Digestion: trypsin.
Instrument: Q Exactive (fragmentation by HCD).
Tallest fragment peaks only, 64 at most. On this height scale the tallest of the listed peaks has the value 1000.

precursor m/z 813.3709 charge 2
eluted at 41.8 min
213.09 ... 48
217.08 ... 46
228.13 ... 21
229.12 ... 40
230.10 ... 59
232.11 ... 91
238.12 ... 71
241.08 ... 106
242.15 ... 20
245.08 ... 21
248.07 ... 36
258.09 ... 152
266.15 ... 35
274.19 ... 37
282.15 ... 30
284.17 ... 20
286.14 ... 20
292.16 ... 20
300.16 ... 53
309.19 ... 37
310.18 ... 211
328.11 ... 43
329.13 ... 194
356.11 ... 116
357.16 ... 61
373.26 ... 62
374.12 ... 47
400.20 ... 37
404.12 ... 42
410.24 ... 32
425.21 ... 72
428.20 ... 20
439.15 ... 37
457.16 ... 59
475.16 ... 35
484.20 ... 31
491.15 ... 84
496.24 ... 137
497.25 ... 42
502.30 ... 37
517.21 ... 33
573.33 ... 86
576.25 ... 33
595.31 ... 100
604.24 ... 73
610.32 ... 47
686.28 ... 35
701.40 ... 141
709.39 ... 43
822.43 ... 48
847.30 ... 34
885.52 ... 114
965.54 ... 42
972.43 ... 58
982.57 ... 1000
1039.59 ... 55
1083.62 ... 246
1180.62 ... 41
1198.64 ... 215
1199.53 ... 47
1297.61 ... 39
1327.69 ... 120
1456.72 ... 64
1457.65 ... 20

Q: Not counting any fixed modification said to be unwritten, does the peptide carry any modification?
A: Yes, carbamidomethylation on C3 and carbamidomethylation on C6.

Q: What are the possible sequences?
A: APC[+57.0215]VSC[+57.0215]ENIVADYK [0.99]

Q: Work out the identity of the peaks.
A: y_2 = 310.18 | b_3 = 329.13 | y_4 = 496.24 | y_5 = 595.31 | y_3 = 425.21 | y_7 = 822.43 | y_11 = 1297.61 | y_12 = 1457.65 | y_2-H2O = 292.16
Probably co-isolated: AVEEDTPALQAEVVR [z=2] - y_2 = 274.19 | b_3 = 300.16 | y_3 = 373.26 | y_4 = 502.30 | y_5 = 573.33 | y_6 = 701.40 | y_8 = 885.52 | y_9 = 982.57 | y_10 = 1083.62 | y_11 = 1198.64 | y_12 = 1327.69 | y_13 = 1456.72